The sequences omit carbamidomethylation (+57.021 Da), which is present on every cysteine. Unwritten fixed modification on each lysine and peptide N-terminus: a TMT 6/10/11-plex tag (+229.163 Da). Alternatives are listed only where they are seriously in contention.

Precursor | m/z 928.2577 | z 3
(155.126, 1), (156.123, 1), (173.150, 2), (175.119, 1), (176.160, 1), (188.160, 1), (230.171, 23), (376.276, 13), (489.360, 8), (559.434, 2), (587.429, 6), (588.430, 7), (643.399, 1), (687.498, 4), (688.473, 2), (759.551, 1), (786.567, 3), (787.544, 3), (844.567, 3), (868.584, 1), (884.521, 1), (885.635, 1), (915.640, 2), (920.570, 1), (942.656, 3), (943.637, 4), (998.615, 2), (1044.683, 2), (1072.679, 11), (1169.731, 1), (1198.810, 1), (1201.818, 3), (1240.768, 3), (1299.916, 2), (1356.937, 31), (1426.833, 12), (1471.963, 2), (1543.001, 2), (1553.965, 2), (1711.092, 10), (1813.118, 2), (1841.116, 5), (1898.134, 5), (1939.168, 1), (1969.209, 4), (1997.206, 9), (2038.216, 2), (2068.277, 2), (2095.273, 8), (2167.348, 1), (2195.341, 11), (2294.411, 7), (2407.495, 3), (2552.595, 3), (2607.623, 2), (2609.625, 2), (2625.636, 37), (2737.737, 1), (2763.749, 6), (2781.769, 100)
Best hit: KTVGVEPAADGKGVVVVIK, 0.99
Matched intensity: 54%
Protein match: Large ribosomal subunit protein eL28 (RPL28, P46779)
Neutral mass: 2781.751 Da
Order not fixed by the main ion series: none
Ion assignments:
ion	m/z
y_1+	376.276
y_2+	489.360
y_3+	588.430
y_4+	687.498
y_5+	786.567
y_6+	885.635
y_7+	942.656
y_8+	1299.916
y_9+	1356.937
y_10+	1471.963
y_11+	1543.001
y_13+	1711.092
y_14++	920.570
y_16++	998.615
b_1+	587.429
b_2+	688.473
b_3+	787.544
b_4+	844.567
b_5+	943.637
b_6+	1072.679
b_7+	1169.731
b_8+	1240.768
b_10+	1426.833
b_12+	1841.116
b_13+	1898.134
b_14+	1997.206
b_16+	2195.341
b_17+	2294.411
b_18+	2407.495
a_1+	559.434
a_3+	759.551
a_5+	915.640
a_6+	1044.683
a_12+	1813.118
a_14+	1969.209
a_16+	2167.348
intact tag	230.171

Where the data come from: Organism(s): Homo sapiens. Recorded for this sample: strain: iPSC line with NKX2-1 GFP and SFTPC tdTomato reporters; material: iPSC-derived alveolar epithelial type 2 cells; genotype: doxycycline-inducible KRAS G12D in AAVS1; extract: whole proteome; tmt mix: doxycycline vs vehicle. Proteolytic enzyme: trypsin. Data were collected on Q Exactive HF-X. Fragment peaks have been charge-reduced to 1+ wherever their charge could be determined.